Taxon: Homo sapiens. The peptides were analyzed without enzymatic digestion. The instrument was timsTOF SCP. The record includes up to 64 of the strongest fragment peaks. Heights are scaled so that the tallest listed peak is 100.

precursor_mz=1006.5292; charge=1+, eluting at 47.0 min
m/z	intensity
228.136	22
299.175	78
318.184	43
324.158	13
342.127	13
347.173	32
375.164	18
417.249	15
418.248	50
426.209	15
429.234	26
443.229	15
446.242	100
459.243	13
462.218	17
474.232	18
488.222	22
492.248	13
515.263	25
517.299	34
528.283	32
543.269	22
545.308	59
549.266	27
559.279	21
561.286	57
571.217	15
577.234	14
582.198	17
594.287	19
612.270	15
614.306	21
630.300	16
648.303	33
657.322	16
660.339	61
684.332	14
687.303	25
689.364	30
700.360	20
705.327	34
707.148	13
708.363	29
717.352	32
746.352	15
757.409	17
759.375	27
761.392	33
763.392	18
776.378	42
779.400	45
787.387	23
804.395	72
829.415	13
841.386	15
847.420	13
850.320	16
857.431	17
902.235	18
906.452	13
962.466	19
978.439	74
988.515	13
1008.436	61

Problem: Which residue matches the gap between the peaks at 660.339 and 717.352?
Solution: The peaks are 57.013 apart, matching glycine (G) with residue mass 57.021.

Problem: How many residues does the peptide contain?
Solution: 10 amino acid residues.

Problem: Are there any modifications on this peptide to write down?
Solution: No.

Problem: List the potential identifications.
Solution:
1. VQAFVDGSAI [0.99]

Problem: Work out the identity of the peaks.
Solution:
* 228.136 = b2
* 299.175 = b3
* 318.184 = internal AFV
* 347.173 = internal QAF
* 418.248 = a4
* 446.242 = b4
* 462.218 = y5
* 528.283 = b5-17
* 543.269 = y6-18
* 545.308 = b5
* 561.286 = y6
* 660.339 = b6
* 689.364 = a7
* 708.363 = y7
* 717.352 = b7
* 761.392 = y8-18
* 779.400 = y8
* 804.395 = b8
* 857.431 = b9-18
* 988.515 = prec-18

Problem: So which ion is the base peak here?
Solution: m/z 446.242 = b4; the first 4 residues (VQAF), charge 1+.

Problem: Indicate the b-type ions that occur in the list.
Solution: b2, b3, b4, b5, b6, b7 and b8.

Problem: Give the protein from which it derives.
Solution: SPATS2-like protein (SPATS2L, Q9NUQ6), residues 44 to 53.